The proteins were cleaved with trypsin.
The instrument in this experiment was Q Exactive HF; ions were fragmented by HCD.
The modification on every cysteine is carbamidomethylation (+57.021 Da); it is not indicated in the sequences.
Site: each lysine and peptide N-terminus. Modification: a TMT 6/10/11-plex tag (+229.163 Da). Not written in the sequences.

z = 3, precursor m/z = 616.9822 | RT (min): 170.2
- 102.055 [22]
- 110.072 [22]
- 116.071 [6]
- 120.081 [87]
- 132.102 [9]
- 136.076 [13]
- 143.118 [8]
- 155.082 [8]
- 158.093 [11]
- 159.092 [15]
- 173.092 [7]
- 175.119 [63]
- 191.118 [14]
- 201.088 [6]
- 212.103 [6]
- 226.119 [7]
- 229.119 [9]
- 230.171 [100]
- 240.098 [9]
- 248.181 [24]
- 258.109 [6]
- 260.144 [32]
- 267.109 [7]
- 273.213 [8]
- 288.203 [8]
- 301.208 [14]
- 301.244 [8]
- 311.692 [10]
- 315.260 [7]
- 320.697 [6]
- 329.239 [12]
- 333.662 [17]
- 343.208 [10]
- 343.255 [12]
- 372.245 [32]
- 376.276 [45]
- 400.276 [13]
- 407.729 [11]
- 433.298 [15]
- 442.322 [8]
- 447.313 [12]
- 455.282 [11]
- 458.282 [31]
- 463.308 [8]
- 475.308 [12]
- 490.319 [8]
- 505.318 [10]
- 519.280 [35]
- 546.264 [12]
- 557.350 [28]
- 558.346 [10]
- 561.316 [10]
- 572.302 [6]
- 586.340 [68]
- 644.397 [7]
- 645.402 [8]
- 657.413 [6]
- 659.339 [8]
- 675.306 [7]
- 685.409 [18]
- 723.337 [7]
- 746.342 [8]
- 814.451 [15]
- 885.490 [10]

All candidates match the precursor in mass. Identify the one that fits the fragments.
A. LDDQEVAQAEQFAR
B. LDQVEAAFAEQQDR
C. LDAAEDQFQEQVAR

It is B, LDQVEAAFAEQQDR.

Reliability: 99%
Fragment assignments:
immonium E 102.055
immonium F 120.081
y1-NH3+ 158.093
y1+ 175.119
tag ion 230.171
a1+ 315.260
b1+ 343.255
b2+ 458.282
y4+ 546.264
a3+ 558.346
b3+ 586.340
a4+ 657.413
y5+ 675.306
b4+ 685.409
y6+ 746.342
b5+ 814.451
b6+ 885.490